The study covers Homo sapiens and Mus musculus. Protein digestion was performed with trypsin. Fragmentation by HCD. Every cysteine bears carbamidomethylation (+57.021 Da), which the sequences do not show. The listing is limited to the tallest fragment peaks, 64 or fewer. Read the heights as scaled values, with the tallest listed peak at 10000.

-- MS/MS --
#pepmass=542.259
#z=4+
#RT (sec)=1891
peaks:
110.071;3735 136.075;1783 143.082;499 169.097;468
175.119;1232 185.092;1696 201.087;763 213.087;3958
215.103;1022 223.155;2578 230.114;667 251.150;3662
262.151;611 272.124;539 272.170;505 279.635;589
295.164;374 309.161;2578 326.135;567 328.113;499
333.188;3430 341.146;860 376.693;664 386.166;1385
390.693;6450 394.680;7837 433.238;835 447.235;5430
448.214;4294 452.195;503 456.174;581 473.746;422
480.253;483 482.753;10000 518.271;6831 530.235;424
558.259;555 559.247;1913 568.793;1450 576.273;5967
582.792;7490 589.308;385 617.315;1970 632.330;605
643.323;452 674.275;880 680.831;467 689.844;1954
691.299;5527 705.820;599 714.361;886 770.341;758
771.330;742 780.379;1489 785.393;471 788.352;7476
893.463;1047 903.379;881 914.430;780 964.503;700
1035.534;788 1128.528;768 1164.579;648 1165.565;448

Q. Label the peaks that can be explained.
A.
y1: 175.119
y2: 262.151
y3: 333.188
y4: 448.214
y5: 576.273
y6: 691.299
y7: 788.352
y7++: 394.680
y8: 903.379
y8++: 452.195
b2: 251.150
b5: 480.253
b6: 617.315
b6++: 309.161
b7: 780.379
b7++: 390.693
b8: 893.463
b8++: 447.235
b9: 964.503
b9++: 482.753
b10: 1035.534
b10++: 518.271
b11: 1164.579
b11++: 582.792
b12++: 632.330
b13++: 689.844
y5-H2O: 558.259
y5-NH3: 559.247
y5-H2O++: 279.635
y6-NH3: 674.275
y7-H2O: 770.341
y7-NH3: 771.330
y7-NH3++: 386.166
b9-H2O++: 473.746
b13-H2O++: 680.831
a2: 223.155
internal-AA: 143.082
internal-DP-CO: 185.092
internal-AE: 201.087
internal-DP: 213.087
internal-VD: 215.103
internal-ATG: 230.114
internal-AAE: 272.124
internal-DPD: 328.113
internal-PDQ: 341.146
internal-DPDQ: 456.174
imm. H: 110.071
imm. Y: 136.075

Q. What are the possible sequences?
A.
1. HLATGHYLAAEVDPDQDASR: almost certain, 99%

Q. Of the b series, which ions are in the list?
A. b2, b5, b6, b7, b8, b9, b10, b11, b12 and b13.

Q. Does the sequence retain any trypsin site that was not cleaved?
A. No, none.